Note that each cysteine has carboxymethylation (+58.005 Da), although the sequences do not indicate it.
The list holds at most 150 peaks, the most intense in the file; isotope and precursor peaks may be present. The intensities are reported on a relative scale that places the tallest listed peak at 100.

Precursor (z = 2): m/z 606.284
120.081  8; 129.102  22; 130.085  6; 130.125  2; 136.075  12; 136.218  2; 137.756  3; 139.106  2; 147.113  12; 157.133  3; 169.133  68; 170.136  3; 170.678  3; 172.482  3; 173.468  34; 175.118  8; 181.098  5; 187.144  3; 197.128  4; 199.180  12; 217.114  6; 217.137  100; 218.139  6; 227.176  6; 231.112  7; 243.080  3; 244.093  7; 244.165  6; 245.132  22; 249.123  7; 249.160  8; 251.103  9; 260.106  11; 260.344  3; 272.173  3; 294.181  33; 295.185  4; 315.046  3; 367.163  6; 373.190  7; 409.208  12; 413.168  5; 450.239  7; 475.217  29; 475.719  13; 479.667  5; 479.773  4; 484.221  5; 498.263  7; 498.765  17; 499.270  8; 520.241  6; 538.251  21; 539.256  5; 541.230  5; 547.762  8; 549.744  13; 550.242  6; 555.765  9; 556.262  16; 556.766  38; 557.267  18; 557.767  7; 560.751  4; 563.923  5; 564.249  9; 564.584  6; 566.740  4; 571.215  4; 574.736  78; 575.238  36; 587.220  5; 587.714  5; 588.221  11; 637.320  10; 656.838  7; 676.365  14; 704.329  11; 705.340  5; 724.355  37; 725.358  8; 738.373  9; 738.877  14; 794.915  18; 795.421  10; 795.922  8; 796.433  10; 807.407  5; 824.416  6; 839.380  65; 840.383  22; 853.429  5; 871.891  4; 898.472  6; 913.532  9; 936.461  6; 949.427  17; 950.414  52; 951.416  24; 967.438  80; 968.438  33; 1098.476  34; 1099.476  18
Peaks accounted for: y1 +K (147.113) | y2 +F (294.181) | y3 +D (409.208) | y4 +E (538.251) | y5 +V (637.320) | y6 +S (724.355) | y7 +D (839.380) | y8 +Q (967.438) | y8(2+) (484.221) | y9 +M (1098.476) | y9(2+) (549.744) | b2 +IM (245.132) | b3 +Q (373.190) | y1-H2O (129.102) | y1-NH3 (130.085) | y4-H2O (520.241) | y8-H2O (949.427) | y8-NH3 (950.414) | y8-H2O(2+) (475.217) | y9-NH3(2+) (541.230) | a2 (217.137) | internal-QD (244.093) | internal-MQ (260.106) | imm(F) (120.081) | a2 13C (218.139) | y2 13C (295.185) | y8-H2O(2+) 13C (475.719) | y4 13C (539.256) | y9(2+) 13C (550.242) | y6 13C (725.358) | y7 13C (840.383) | y8-NH3 13C (951.416) | y8 13C (968.438) | y9 13C (1099.476)
Matches: {"IMQDSVEDFK": 0.99}
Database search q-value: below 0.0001

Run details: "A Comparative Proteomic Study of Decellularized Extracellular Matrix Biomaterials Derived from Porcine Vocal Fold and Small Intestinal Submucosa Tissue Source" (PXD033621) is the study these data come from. This sample is of Sus scrofa origin. The study compares the proteomes of decellularized extracellular matrix (dECM) biomaterials from two porcine tissue sources. Native vocal fold tissue, vocal fold dECM, and a commercial small intestinal submucosa dECM were each analysed in six runs. The sample: material: vocal fold; treatment: native (not decellularized). Enzyme: trypsin. MS instrument: Orbitrap Fusion.